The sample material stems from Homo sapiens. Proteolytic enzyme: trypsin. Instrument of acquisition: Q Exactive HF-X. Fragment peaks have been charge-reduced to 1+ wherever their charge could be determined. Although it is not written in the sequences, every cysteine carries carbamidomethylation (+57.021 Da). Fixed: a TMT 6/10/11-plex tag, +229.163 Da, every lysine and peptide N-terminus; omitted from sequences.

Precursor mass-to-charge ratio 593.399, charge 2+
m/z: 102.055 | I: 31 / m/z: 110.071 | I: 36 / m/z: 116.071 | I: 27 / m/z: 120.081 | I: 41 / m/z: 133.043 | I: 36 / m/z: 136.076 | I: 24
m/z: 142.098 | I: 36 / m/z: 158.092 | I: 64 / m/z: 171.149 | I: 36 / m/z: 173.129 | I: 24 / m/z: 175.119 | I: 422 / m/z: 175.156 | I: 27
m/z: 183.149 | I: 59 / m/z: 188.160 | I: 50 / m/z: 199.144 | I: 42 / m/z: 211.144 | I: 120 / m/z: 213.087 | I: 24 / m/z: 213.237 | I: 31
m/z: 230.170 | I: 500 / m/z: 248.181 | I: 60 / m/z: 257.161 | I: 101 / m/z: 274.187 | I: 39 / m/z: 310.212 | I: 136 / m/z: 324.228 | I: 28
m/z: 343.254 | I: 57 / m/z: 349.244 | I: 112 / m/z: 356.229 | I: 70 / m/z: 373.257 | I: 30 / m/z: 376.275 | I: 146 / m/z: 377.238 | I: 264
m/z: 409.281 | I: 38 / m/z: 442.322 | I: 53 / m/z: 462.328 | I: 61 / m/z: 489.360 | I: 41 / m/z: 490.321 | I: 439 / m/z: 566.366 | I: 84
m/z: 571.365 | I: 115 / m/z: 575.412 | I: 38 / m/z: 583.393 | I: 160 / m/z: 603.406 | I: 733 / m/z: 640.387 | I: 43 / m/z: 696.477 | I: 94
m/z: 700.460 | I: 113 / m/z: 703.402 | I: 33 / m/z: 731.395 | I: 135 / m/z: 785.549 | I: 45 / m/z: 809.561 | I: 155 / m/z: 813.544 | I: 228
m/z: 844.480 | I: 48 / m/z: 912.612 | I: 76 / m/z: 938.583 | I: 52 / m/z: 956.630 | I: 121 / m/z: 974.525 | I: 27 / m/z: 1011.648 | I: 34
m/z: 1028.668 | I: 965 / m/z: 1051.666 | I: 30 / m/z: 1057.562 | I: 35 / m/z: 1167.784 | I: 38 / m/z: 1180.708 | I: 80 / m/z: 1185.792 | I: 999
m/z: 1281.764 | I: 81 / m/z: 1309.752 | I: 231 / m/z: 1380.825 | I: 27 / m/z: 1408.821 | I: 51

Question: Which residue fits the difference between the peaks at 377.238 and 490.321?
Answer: Between the peaks lies a gap of 113.083, matching leucine or isoleucine (L/I), for which the residue mass is 113.084.

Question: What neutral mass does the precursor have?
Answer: By the relation M = (m/z − 1.00728) × 2, M is 1184.783 Da.

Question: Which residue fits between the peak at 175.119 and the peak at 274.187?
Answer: The match is valine (V): gap 99.068, residue mass 99.068.

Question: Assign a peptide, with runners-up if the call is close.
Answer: FLLPIVVR
Confidence in the match: high
Runners-up: none close

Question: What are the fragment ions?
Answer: 1185.792: parent+, 603.406: b3+, 230.170: whole tag, 490.321: b2+, 175.119: y1+, 377.238: b1+, 813.544: b5+, 583.393: y5+, 809.561: y7+, 310.212: int(PIV), 211.144: int(LP), 700.460: b4+, 349.244: a1+, 257.161: y2-NH3+, 696.477: y6+, 566.366: y5-NH3+, 912.612: b6+, 356.229: y3-NH3+, 158.092: y1-NH3+, 462.328: a2+, 183.149: int(LP-CO), 785.549: a5+, 199.144: int(VV), 120.081: Imm-F, 274.187: y2+, 575.412: a3+, 409.281: int(PIVV), 171.149: int(VV-CO), 373.257: y3+, 324.228: int(LLP)

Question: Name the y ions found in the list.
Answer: y1, y2, y3, y5, y6 and y7.